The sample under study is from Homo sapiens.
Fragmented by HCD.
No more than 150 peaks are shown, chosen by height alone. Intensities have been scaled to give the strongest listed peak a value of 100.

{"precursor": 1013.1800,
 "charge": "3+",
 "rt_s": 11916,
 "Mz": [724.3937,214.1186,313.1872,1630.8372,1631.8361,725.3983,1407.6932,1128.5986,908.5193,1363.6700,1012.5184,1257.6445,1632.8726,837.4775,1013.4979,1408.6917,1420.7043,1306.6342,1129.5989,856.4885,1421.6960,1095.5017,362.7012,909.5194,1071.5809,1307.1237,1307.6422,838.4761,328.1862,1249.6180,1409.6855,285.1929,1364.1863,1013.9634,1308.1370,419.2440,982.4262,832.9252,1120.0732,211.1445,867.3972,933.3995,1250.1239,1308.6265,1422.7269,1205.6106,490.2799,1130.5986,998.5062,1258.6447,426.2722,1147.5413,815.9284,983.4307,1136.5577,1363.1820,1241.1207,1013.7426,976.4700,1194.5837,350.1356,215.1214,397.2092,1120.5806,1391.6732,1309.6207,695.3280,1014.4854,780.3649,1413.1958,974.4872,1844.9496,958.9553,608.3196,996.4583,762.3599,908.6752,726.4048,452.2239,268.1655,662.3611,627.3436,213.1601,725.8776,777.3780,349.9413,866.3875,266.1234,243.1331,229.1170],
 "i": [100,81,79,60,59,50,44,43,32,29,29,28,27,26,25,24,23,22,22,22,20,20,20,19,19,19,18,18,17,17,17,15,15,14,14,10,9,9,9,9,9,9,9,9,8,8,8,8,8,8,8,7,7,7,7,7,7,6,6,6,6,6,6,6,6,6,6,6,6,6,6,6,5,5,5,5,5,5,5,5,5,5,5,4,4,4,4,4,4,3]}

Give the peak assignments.
419.24: y3, 490.28: y4, 627.34: y5, 724.39: y6, 362.70: y6(2+), 837.48: y7, 908.52: y8, 1071.58: y9, 1128.60: y10, 1257.64: y11, 1420.70: y12, 1630.84: y14, 815.93: y14(2+), 1205.61: y22(2+), 1306.63: y24(2+), 1363.18: y25(2+), 214.12: b2, 313.19: b3, 426.27: b4, 1194.58: b12, 1407.69: b14, 285.19: a3, 211.14: int. PI, 213.16: int. IV, 229.12: int. LD, 328.19: int. VLD, 350.14: int. YEG, 452.22: int. VTHN, 215.12: b2+i, 725.40: y6+i, 726.40: y6+2i, 838.48: y7+i, 909.52: y8+i, 1129.60: y10+i, 1130.60: y10+2i, 1258.64: y11+i, 1408.69: b14+i, 1409.69: b14+2i, 1421.70: y12+i, 1631.84: y14+i

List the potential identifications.
[+43.0058]-GIVLDSGDGVTHNVPIYEGYALPHAIMR
Match confidence: 0.99
Runners-up: none